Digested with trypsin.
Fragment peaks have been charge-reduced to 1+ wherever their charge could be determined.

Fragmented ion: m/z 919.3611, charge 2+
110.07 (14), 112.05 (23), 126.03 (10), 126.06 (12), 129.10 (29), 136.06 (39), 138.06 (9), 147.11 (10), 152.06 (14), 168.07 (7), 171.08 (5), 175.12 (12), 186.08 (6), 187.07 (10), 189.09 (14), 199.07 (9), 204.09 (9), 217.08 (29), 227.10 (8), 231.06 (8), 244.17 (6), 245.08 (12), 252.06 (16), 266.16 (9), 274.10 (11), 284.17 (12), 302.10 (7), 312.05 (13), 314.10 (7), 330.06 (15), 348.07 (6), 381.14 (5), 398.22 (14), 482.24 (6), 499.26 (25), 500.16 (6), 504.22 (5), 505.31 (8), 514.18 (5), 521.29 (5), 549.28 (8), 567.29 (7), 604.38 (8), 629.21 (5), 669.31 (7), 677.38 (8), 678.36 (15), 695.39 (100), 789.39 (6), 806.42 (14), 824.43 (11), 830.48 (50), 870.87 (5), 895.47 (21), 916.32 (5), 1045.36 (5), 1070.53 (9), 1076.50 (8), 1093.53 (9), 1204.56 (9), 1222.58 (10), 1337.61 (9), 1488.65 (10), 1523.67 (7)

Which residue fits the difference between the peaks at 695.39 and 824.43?
The interval measures 129.04 and matches glutamate (E), residue mass 129.04.

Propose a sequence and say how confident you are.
{"SEGEDES(+79.97)EAEPVTNHK": "99%"}

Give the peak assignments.
110.07 -> imm. H | 129.10 -> y1-H2O | 147.11 -> y1 | 187.07 -> internal-EG | 189.09 -> a2 | 199.07 -> b2-H2O | 217.08 -> b2 | 227.10 -> internal-EP | 245.08 -> internal-ED | 266.16 -> y2-H2O | 274.10 -> b3 | 284.17 -> y2 | 302.10 -> internal-GED | 398.22 -> y3 | 482.24 -> y4-NH3 | 499.26 -> y4 | 500.16 -> b5-H2O | 549.28 -> internal-PVTNH | 629.21 -> b6-H2O | 669.31 -> y12-H3PO4++ | 677.38 -> y6-H2O | 678.36 -> y6-NH3 | 695.39 -> y6 | 806.42 -> y7-H2O | 824.43 -> y7 | 895.47 -> y8 | 916.32 -> b9-H3PO4 | 1045.36 -> b10-H3PO4 | 1093.53 -> y10-H3PO4 | 1222.58 -> y11-H3PO4 | 1337.61 -> y12-H3PO4 | 1523.67 -> y14-H3PO4

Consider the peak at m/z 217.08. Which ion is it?
Ion b2 is the peak at m/z 217.08: the first 2 residues (SE), charge 1+.

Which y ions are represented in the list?
y1, y2, y3, y4, y6, y7 and y8.

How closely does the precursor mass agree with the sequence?
Expected m/z 919.3598; deviation +1.4 ppm.